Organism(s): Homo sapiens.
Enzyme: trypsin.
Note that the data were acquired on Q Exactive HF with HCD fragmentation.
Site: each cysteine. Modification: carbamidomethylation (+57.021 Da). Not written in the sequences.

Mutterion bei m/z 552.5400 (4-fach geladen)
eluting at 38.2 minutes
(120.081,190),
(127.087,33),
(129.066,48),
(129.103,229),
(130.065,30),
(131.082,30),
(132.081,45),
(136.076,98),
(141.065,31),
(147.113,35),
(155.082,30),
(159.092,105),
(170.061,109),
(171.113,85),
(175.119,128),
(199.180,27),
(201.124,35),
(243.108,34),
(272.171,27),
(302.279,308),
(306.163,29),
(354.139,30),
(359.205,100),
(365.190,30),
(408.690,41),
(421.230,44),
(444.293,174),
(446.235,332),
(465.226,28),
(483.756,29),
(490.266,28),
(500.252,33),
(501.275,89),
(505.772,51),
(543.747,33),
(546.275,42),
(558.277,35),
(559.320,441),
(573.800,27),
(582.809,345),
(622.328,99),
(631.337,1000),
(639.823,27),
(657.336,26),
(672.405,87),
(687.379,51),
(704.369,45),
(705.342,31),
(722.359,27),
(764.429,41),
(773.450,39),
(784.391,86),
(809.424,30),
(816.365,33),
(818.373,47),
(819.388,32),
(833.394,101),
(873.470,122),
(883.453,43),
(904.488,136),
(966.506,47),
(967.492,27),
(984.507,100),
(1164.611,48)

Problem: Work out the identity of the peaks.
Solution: 175.119 y1 +R; 444.293 y4 +GVL; 559.320 y5 +D; 687.379 y6 +Q; 505.772 y9++ +HSV; 1164.611 y11 +PG; 582.809 y11++; 631.337 y12++ +P; 421.230 y12+++; 705.342 b6; 833.394 b7 +Q; 573.800 y11-H2O++; 622.328 y12-H2O++; 816.365 b7-NH3; 408.690 b7-NH3++; 465.226 b8-NH3++; 306.163 a2; 127.087 int(PG-CO); 155.082 int(PG); 243.108 int(GGQ); 120.081 imm F; 159.092 imm W

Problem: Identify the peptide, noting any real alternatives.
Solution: WFKEGGQLPPGHSVQDGVLR (high, 99%)

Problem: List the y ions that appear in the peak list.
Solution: y1, y4, y5, y6, y9, y11 and y12.

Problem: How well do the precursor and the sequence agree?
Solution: Compared with the calculated m/z (552.5394), the error amounts to +1.2 ppm.